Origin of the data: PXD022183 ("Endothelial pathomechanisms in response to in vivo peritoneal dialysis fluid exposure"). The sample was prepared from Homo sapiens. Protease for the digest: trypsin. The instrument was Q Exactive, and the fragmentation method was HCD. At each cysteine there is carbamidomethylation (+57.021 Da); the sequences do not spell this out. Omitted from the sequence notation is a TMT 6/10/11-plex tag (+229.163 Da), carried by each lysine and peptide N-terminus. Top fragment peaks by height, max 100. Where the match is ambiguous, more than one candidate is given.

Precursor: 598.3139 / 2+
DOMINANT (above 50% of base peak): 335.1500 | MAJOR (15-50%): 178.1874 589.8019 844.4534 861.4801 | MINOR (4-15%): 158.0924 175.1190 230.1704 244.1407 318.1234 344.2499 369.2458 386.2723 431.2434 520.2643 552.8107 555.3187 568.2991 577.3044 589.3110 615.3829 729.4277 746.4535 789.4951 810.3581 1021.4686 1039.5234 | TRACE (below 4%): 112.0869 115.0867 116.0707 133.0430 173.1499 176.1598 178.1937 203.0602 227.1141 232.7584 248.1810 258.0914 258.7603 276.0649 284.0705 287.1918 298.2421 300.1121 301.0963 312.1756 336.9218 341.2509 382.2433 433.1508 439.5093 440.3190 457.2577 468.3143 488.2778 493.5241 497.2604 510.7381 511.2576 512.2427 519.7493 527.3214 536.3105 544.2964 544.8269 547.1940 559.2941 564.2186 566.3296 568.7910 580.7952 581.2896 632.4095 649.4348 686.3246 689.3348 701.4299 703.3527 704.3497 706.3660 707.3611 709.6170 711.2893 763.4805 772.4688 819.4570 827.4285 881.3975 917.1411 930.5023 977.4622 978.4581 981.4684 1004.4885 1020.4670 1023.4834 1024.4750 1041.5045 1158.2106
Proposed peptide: RVFNDCR (high)
Mods: only the fixed ones | Molecular formula: C47[13C]4H83N16[15N]O14S | Calculated mass: 1194.6131 Da | Precursor mass error: +0.2 ppm | Matched intensity: 61% | Backbone bonds with an ion: 6 of 6 | Observed mass: 1194.613 Da | Order taken from the database: none
Peak assignments:
  335.1500 y2
  589.8019 parent-NH3^2
  861.4801 b5
  844.4534 b5-NH3
  431.2434 b5^2
  175.1190 y1
  810.3581 y6
  230.1704 tag ion
  746.4535 b4
  386.2723 b1
  318.1234 y2-NH3
  615.3829 b3-NH3
  158.0924 y1-NH3
  589.3110 parent-H2O^2
  729.4277 b4-NH3
  468.3143 b2-NH3
  112.0869 R-NH3 immonium
  632.4095 b3
  711.2893 y5
  133.0430 C(cam) immonium
  511.2576 b6^2
  1004.4885 b6-NH3
  564.2186 y4
  276.0649 int DC
  433.1508 y3-NH3
  547.1940 y4-NH3